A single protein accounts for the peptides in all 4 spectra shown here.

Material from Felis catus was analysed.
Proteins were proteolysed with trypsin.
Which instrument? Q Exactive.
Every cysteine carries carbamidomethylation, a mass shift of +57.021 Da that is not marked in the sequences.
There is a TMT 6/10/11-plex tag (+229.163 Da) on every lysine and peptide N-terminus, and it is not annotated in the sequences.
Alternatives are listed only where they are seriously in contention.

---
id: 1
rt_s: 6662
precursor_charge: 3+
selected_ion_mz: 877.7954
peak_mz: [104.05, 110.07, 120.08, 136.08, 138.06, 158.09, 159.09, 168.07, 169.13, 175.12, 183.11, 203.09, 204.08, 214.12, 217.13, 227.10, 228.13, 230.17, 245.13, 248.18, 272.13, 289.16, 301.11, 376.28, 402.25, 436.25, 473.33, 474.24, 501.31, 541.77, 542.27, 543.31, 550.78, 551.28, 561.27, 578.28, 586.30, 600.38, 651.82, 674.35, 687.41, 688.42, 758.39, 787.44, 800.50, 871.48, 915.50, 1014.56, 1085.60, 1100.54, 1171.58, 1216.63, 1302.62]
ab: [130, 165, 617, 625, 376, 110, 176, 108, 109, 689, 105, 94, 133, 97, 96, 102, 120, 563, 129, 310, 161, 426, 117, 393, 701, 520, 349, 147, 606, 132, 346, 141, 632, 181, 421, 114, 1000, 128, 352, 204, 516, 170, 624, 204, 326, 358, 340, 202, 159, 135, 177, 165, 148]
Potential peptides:
1. AQGGTNINDAMLMAVQLLSNANR, 0.99
Fragment assignments: 175.12 (y1), 289.16 (y2), 474.24 (y4), 561.27 (y5), 674.35 (y6), 787.44 (y7), 915.50 (y8), 1014.56 (y9), 1085.60 (y10), 1216.63 (y11), 543.31 (b4), 758.39 (b6), 871.48 (b7), 1100.54 (b9), 1171.58 (b10), 1302.62 (b11), 158.09 (y1-NH3), 272.13 (y2-NH3), 301.11 (internal NDA), 104.05 (imm M), 230.17 (intact tag)

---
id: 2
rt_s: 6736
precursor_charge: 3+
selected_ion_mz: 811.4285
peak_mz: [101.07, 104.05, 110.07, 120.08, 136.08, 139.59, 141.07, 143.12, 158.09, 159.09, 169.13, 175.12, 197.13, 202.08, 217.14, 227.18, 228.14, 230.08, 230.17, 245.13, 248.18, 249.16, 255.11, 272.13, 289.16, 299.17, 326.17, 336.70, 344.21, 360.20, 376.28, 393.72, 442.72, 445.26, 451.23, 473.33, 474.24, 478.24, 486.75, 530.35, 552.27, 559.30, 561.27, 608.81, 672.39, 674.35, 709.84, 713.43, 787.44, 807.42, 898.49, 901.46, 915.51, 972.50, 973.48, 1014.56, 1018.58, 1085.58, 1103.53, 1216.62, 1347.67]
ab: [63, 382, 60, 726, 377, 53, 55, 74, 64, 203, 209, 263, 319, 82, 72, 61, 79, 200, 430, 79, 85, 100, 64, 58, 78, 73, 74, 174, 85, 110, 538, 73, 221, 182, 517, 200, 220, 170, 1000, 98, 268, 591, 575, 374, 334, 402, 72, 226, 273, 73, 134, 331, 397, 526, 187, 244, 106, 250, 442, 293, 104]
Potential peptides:
1. GGTNINDAMLMAVQLLSNANR, 0.99
Fragment assignments: 175.12 (y1), 289.16 (y2), 360.20 (y3), 474.24 (y4), 561.27 (y5), 674.35 (y6), 787.44 (y7), 915.51 (y8), 1014.56 (y9), 344.21 (b2), 445.26 (b3), 559.30 (b4), 672.39 (b5), 901.46 (b7), 972.50 (b8), 1103.53 (b9), 1216.62 (b10), 1347.67 (b11), 158.09 (y1-NH3), 272.13 (y2-NH3), 898.49 (y8-NH3), 202.08 (internal SN), 217.14 (internal ML-CO), 227.18 (internal LL), 228.14 (internal NI), 230.08 (internal ND), 245.13 (internal ML), 299.17 (internal AVQ), 101.07 (imm Q), 104.05 (imm M), 230.17 (intact tag)

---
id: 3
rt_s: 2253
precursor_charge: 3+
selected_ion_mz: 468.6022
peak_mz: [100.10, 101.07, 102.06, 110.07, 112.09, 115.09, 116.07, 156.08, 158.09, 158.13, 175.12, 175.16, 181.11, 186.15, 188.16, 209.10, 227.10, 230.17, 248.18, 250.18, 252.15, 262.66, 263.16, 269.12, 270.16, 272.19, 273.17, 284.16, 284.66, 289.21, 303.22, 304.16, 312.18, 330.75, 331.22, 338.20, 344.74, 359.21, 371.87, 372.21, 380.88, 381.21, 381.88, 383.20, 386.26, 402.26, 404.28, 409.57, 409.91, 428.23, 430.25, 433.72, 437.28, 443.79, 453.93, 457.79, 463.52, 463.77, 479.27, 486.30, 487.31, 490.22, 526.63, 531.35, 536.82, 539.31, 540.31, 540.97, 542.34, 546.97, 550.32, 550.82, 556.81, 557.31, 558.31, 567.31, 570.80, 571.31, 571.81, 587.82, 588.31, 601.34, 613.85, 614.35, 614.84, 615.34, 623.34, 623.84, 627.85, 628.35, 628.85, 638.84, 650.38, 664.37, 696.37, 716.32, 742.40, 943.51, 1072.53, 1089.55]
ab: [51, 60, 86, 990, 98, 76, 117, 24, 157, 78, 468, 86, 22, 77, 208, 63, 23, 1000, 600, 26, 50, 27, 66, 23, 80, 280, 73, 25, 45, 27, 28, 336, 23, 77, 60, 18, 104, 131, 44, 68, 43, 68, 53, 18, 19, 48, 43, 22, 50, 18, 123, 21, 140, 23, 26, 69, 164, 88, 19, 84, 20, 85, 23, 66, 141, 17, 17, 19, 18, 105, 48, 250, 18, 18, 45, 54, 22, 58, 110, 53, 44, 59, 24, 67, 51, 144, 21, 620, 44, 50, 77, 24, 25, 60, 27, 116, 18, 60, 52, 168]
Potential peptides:
1. TKPEGEER, 0.98
Fragment assignments: 175.12 (y1), 304.16 (y2), 490.22 (y4), 716.32 (y6), 331.22 (b1), 344.74 (b2 2+), 457.79 (b4 2+), 486.30 (b5 2+), 550.82 (b6 2+), 615.34 (b7 2+), 158.09 (y1-NH3), 303.22 (a1), 102.06 (imm E), 112.09 (imm R-NH3), 230.17 (intact tag)

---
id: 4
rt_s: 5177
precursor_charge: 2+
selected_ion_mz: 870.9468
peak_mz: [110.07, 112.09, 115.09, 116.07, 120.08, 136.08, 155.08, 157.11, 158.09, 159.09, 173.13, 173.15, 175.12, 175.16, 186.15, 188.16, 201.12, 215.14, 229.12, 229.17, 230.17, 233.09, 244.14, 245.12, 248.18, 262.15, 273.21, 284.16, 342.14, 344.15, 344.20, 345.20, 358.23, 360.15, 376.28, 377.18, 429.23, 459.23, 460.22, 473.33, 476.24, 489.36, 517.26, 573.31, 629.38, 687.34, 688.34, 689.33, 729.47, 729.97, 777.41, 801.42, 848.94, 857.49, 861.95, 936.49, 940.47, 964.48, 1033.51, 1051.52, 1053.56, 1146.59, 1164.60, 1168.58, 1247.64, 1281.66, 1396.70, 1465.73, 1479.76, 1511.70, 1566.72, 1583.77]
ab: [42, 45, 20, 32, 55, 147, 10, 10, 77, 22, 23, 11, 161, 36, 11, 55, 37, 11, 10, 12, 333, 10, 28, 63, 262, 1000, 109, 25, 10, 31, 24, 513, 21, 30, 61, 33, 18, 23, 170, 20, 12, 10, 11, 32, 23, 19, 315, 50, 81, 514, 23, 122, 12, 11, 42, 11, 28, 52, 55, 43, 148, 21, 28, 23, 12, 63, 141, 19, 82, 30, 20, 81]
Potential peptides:
1. N(+0.98)DIDIYSLTVDSR, 0.99
Fragment assignments: 175.12 (y1), 262.15 (y2), 377.18 (y3), 476.24 (y4), 777.41 (y7), 940.47 (y8), 1053.56 (y9), 1168.58 (y10), 1281.66 (y11), 1396.70 (y12), 345.20 (b1), 460.22 (b2), 573.31 (b3), 688.34 (b4), 801.42 (b5), 964.48 (b6), 1051.52 (b7), 1164.60 (b8), 157.11 (y1-H2O), 158.09 (y1-NH3), 244.14 (y2-H2O), 245.12 (y2-NH3), 360.15 (y3-NH3), 459.23 (y4-NH3), 1033.51 (b7-H2O), 1146.59 (b8-H2O), 1247.64 (b9-H2O), 936.49 (a6), 861.95 (p-H2O 2+), 173.13 (internal SL-CO), 201.12 (internal SL), 215.14 (internal LT), 229.12 (internal DI), 344.15 (internal DID), 429.23 (internal LTVD), 112.09 (imm R-NH3), 136.08 (imm Y), 230.17 (intact tag)

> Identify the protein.
Inter-alpha-trypsin inhibitor heavy chain 4 (ITIH4, A0ABI7XZM6).

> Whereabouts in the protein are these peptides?
NDIDIYSLTVDSR (86-98), AQGGTNINDAMLMAVQLLSNANR (400-422), GGTNINDAMLMAVQLLSNANR (402-422), TKPEGEER (648-655).

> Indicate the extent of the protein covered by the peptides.
Coverage = 44/988 residues = 4%.